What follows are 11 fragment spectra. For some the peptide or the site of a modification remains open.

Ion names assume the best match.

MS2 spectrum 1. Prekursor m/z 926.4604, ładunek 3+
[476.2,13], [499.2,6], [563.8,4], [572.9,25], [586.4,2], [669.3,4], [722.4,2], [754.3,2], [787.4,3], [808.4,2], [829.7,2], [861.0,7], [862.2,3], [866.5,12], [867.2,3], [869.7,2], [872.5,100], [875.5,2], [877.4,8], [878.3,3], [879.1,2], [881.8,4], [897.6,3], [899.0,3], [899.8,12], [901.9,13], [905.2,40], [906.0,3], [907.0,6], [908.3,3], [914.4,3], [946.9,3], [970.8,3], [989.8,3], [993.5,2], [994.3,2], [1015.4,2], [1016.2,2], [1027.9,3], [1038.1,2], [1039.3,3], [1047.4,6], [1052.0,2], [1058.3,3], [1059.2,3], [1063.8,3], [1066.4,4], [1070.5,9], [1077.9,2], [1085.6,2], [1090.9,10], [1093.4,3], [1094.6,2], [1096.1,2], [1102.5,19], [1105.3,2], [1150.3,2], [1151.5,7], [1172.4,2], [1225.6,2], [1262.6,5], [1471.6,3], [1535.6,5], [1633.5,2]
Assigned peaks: no assignments
Candidates, best first: unidentified

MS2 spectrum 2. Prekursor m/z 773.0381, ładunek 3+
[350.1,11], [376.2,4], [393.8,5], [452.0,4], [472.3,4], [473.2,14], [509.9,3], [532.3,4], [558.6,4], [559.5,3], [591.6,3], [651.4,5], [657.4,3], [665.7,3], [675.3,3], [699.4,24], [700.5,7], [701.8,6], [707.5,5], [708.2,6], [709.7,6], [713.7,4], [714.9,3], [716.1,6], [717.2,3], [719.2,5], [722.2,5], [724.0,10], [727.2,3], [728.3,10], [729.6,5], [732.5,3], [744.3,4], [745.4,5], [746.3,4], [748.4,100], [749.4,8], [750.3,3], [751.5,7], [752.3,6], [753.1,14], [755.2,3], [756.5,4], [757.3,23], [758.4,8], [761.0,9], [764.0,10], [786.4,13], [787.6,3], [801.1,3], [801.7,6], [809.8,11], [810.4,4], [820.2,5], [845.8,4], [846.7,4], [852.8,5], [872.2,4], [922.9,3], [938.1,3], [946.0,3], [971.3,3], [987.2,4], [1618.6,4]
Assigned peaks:
  376.2 y1
  473.2 y2
  699.4 y4
  350.1 y4²⁺
  786.4 y5
  393.8 y5²⁺
  708.2 y10²⁺
  709.7 b10²⁺
  1618.6 b12
  757.3 b11-H2O²⁺
  761.0 b12-H3PO4²⁺
  809.8 b12²⁺ or b13-H3PO4²⁺
  700.5 y4+i
  787.6 y5+i
Candidates, best first:
1) (tmt)-IDQDNSS(ph)FDSLSPEPK(tmt) 0.45
2) (tmt)-IDQDNSSFDS(ph)LSPEPK(tmt) 0.40
3) (tmt)-IDQDNS(ph)SFDSLSPEPK(tmt) 0.15
The peaks do not settle the modification site.

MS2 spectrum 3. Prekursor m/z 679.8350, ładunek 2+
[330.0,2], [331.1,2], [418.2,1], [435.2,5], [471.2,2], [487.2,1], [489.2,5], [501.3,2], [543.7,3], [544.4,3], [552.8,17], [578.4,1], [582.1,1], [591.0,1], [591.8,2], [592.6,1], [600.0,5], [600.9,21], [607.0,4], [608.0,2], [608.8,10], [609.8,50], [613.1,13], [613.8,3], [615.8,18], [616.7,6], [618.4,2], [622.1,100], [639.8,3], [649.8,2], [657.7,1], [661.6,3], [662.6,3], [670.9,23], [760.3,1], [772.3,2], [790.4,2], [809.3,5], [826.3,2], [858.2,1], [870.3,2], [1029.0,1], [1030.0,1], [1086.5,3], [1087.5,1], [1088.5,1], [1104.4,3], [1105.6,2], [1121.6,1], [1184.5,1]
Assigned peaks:
  489.2 y4
  618.4 y5
  487.2 b3-H3PO4
  772.3 b5-H3PO4
  1086.5 b8-H3PO4
  670.9 p-H2O²⁺
  1087.5 b8-H3PO4+i
Candidates, best first:
1) (tmt)-TSS(ph)RESLNR 0.80
2) (tmt)-TS(ph)SRESLNR 0.15
The peaks do not settle the modification site.

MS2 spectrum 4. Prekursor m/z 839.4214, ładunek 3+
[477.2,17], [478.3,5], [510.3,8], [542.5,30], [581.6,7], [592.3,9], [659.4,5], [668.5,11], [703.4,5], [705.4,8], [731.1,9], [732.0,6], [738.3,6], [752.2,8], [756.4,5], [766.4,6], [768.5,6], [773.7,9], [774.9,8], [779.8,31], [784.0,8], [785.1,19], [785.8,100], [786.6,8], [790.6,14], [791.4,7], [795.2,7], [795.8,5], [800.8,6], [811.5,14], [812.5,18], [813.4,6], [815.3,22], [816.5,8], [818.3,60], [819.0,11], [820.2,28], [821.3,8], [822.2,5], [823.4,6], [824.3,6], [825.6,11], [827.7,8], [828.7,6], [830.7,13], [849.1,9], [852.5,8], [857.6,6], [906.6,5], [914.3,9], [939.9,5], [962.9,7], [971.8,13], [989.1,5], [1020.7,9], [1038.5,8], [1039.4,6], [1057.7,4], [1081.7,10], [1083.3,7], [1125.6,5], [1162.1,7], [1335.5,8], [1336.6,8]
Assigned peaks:
  477.2 y2
  592.3 y3
  705.4 y4
  852.5 y5
  1038.5 y7
  1125.6 y8
  1335.5 y10
  668.5 y10²⁺
  849.1 y13²⁺
  820.2 b5
  768.5 b12²⁺
  906.6 b14²⁺
  962.9 b15²⁺
  1020.7 b16²⁺
  542.5 b8-H3PO4²⁺
  784.0 b13-H3PO4²⁺
  857.6 b14-H3PO4²⁺
  914.3 b15-H3PO4²⁺
  971.8 b16-H3PO4²⁺
  478.3 y2+i
  821.3 b5+i
  1039.4 y7+i
  1336.6 y10+i
Candidates, best first:
1) (tmt)-REM(ox)ASPPS(ph)PLSGEFLDTK(tmt) 0.90
2) (tmt)-REM(ox)AS(ph)PPSPLSGEFLDTK(tmt) 0.05
The peaks do not settle the modification site.

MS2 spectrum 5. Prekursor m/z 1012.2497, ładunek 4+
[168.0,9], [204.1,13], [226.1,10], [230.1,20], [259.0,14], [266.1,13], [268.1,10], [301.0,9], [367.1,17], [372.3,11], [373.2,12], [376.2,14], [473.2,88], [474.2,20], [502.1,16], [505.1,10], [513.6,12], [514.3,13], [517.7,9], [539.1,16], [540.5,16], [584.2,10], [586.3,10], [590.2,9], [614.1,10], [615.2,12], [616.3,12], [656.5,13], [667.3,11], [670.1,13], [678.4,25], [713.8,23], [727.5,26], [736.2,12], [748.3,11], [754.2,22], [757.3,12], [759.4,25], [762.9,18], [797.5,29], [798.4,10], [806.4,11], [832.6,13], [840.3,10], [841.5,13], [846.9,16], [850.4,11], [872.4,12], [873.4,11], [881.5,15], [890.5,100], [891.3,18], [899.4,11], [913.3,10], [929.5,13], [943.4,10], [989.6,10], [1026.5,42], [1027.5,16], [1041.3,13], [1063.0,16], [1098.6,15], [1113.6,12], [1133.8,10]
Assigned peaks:
  376.2 y1
  473.2 y2
  759.4 y5
  872.4 y6
  929.5 y7
  1026.5 y8
  1113.6 y9
  890.5 y16²⁺
  1041.3 b7
  727.5 b10²⁺
  762.9 b11²⁺
  806.4 b12²⁺
  1063.0 b17²⁺
  1098.6 b18²⁺
  584.2 y3-NH3
  586.3 b4-H3PO4
  943.4 b7-H3PO4
  678.4 b10-H3PO4²⁺
  713.8 b11-H3PO4²⁺
  757.3 b12-H3PO4²⁺
  850.4 b14-H3PO4²⁺
  899.4 b14²⁺ or b15-H3PO4²⁺
  1133.8 b20-H3PO4²⁺ or b19²⁺
  474.2 y2+i
  1027.5 y8+i
Candidates, best first:
1) (tmt)-TSS(ph)VVEEHFQASVSPTEAAPPATGDQSPGLGTQPK(tmt) 0.45
2) (tmt)-TS(ph)SVVEEHFQASVSPTEAAPPATGDQSPGLGTQPK(tmt) 0.30
3) (tmt)-T(ph)SSVVEEHFQASVSPTEAAPPATGDQSPGLGTQPK(tmt) 0.25
The peaks do not settle the modification site.

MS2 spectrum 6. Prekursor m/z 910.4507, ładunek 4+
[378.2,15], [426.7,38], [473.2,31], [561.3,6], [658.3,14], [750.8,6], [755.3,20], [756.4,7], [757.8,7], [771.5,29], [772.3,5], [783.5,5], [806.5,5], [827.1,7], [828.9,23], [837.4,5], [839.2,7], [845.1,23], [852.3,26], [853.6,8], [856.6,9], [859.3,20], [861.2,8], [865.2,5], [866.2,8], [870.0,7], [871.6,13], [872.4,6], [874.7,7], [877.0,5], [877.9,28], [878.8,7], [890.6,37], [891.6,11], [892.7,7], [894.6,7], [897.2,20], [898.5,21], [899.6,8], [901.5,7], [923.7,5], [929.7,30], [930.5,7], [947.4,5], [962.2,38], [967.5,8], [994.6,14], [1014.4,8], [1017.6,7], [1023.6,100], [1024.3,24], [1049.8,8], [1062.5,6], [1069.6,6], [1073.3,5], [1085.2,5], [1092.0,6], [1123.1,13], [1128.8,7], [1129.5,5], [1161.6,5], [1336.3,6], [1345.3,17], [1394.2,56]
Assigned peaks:
  561.3 y3
  658.3 y4
  755.3 y5
  378.2 y5²⁺
  852.3 y6
  426.7 y6²⁺
  1062.5 y8
  866.2 y15²⁺
  901.5 y16²⁺
  1014.4 y18²⁺
  771.5 y20³⁺
  828.9 y22³⁺
  1023.6 y28³⁺
  1394.2 b25²⁺
  994.6 b27³⁺
  947.4 y7-H2O
  473.2 b3-H3PO4
  757.8 b13-H3PO4²⁺
  806.5 b14-H3PO4²⁺
  1345.3 b25-H3PO4²⁺
  897.2 b25-H3PO4³⁺ or a7
  929.7 b25³⁺ or b26-H3PO4³⁺
  962.2 b26³⁺ or b27-H3PO4³⁺
  1024.3 b17-H2O²⁺ or b17-NH3²⁺
  756.4 y5+i
Candidates, best first:
1) (tmt)-SSS(ph)PAGETEGDREPQARPGEGTAPLPPPGQK(tmt) 0.60
2) (tmt)-SS(ph)SPAGETEGDREPQARPGEGTAPLPPPGQK(tmt) 0.15
3) (tmt)-S(ph)SSPAGETEGDREPQARPGEGTAPLPPPGQK(tmt) 0.10
4) (tmt)-SSSPAGET(ph)EGDREPQARPGEGTAPLPPPGQK(tmt) 0.10
The peaks do not settle the modification site.

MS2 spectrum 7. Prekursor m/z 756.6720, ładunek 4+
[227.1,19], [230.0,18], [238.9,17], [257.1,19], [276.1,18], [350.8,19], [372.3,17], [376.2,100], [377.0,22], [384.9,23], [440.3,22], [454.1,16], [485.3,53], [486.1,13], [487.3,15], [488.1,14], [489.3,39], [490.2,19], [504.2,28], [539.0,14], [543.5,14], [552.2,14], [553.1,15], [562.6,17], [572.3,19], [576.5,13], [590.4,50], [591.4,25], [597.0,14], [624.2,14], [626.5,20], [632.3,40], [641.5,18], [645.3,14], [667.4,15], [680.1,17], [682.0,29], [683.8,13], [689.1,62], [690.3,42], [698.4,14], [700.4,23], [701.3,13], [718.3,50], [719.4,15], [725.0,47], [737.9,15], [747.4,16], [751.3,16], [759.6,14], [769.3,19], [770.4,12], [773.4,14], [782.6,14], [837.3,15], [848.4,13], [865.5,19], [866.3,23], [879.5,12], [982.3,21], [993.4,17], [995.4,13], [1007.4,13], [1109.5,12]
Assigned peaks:
  376.2 y1
  489.3 y2
  590.4 y3
  718.3 y4
  865.5 y5
  993.4 y6
  372.3 b2
  485.3 b3
  572.3 b4
  995.4 b7
  700.4 y4-H2O
  769.3 b6-H3PO4
  737.9 b11-H2O²⁺
  773.4 b12-H2O²⁺
  377.0 y1+i
  486.1 b3+i
  591.4 y3+i
  701.3 y4-H2O+i
  719.4 y4+i
Candidates, best first:
1) (tmt)-AALSS(ph)QQQQQLALLLQQFQTLK(tmt) 0.70
2) (tmt)-AALS(ph)SQQQQQLALLLQQFQTLK(tmt) 0.25
The peaks do not settle the modification site.

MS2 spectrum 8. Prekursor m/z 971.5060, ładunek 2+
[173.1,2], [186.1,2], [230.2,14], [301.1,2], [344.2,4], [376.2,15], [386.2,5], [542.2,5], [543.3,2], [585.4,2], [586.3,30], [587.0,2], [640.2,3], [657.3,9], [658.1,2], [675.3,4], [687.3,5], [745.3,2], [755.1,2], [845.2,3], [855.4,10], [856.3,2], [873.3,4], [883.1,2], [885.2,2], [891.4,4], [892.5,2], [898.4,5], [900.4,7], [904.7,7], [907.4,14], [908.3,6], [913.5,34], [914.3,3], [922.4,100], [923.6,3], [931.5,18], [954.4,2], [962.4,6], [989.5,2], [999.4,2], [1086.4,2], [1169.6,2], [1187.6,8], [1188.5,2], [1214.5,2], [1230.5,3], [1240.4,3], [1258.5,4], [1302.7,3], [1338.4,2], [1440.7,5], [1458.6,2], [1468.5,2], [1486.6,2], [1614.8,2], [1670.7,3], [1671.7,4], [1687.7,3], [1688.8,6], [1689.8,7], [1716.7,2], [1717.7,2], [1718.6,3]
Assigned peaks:
  376.2 y1
  586.3 y3
  687.3 y4
  855.4 y6
  999.4 y8
  1187.6 y10
  1302.7 y11
  386.2 b1
  640.2 b3
  1169.6 y10-H2O
  1458.6 y13-H3PO4
  542.2 b3-H3PO4
  657.3 b4-H3PO4
  845.2 b6-H3PO4
  989.5 b8-H3PO4
  1086.4 b9-H3PO4
  1258.5 b11-H3PO4
  1338.4 b11-H2O
  1468.5 b13-H3PO4
  922.4 p-H3PO4²⁺
  962.4 p-H2O²⁺
  543.3 b3-H3PO4+i
  658.1 b4-H3PO4+i
  1188.5 y10+i
Candidates, best first:
1) (tmt)-RS(ph)SDTSGSPATPLK(tmt) 0.45
2) (tmt)-RSS(ph)DTSGSPATPLK(tmt) 0.45
3) (tmt)-RSSDT(ph)SGSPATPLK(tmt) 0.05
The peaks do not settle the modification site.

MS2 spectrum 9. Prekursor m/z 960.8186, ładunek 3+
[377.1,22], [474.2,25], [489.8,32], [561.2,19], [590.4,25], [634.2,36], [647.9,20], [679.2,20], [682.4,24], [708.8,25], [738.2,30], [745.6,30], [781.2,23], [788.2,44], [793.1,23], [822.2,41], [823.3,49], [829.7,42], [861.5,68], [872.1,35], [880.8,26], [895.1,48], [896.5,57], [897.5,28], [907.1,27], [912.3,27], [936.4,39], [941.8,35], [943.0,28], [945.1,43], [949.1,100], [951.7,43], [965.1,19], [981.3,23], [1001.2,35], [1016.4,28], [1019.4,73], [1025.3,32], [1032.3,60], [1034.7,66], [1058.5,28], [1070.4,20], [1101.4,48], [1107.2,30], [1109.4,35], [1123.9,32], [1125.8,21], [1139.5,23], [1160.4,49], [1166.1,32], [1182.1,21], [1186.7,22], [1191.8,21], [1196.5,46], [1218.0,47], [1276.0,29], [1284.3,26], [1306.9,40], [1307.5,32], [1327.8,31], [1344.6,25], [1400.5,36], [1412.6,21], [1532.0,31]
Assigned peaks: no assignments
Candidates, best first: none found

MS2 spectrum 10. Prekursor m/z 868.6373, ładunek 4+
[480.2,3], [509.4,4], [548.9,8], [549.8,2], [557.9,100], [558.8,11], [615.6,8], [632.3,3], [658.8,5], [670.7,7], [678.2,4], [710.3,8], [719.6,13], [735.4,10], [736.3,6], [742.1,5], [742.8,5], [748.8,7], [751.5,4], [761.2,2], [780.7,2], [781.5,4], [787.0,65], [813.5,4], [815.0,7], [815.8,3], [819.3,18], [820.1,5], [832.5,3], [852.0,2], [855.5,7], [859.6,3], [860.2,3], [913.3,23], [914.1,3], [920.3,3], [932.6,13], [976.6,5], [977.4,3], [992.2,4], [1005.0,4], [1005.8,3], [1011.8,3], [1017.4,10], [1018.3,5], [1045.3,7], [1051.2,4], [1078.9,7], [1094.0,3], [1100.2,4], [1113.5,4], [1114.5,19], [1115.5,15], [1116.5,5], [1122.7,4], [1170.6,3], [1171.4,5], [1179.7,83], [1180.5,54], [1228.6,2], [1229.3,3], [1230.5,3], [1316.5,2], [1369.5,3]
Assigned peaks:
  480.2 y4
  678.2 y6
  735.4 y7
  920.3 y9
  1017.4 y10
  1114.5 y11
  557.9 y11²⁺
  615.6 y12²⁺
  1316.5 y13
  976.6 b14²⁺
  1005.0 b15²⁺
  719.6 b16³⁺
  1179.7 b18²⁺
  787.0 b18³⁺
  819.3 b19³⁺
  913.3 b22³⁺
  815.0 b12-H3PO4²⁺
  736.3 y7+i
  1018.3 y10+i
  1115.5 y11+i
Candidates, best first:
1) (tmt)-RHSVSEM(ox)TS(ph)C(cam)PEPQGFSDPPGQGPTGTFR 0.45
2) (tmt)-RHSVS(ph)EM(ox)TSC(cam)PEPQGFSDPPGQGPTGTFR 0.20
3) (tmt)-RHSVSEM(ox)T(ph)SC(cam)PEPQGFSDPPGQGPTGTFR 0.15
4) (tmt)-RHS(ph)VSEM(ox)TSC(cam)PEPQGFSDPPGQGPTGTFR 0.15
The peaks do not settle the modification site.

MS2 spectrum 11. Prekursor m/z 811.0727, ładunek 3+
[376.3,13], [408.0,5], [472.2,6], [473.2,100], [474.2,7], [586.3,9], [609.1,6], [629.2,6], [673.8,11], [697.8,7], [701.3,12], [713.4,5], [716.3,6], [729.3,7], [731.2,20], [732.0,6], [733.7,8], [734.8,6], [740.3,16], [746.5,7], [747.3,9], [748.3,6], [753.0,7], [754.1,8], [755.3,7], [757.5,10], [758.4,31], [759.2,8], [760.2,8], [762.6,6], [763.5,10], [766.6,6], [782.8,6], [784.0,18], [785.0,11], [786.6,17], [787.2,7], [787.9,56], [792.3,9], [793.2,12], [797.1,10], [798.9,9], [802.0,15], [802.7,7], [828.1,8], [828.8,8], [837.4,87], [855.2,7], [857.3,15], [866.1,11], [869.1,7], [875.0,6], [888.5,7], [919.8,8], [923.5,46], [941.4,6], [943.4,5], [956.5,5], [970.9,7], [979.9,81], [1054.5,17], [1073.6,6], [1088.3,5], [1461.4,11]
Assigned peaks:
  376.3 y1
  473.2 y2
  586.3 y3
  701.3 y4
  758.4 y5
  857.3 y6
  869.1 b5
  1054.5 b7
  609.1 b8²⁺
  673.8 b9²⁺
  1461.4 b10
  731.2 b10²⁺
  787.9 b11²⁺
  837.4 b12²⁺
  866.1 b13²⁺
  923.5 b14²⁺
  979.9 b15²⁺
  956.5 b7-H3PO4
  970.9 b15-H2O²⁺
  740.3 b4 or y5-H2O
  474.2 y2+i
  759.2 y5+i
Candidates, best first:
1) (tmt)-ST(ph)LEENAYEDIVGDLPK(tmt) 0.50
2) (tmt)-S(ph)TLEENAYEDIVGDLPK(tmt) 0.45
The peaks do not settle the modification site.

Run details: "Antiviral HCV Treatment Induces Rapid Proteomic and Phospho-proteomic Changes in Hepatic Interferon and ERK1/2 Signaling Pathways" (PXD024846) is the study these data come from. The biological source of the sample is Homo sapiens. The spectra were recorded on Orbitrap Fusion. Fragments were measured at unit resolution, so match them within 0.5 m/z.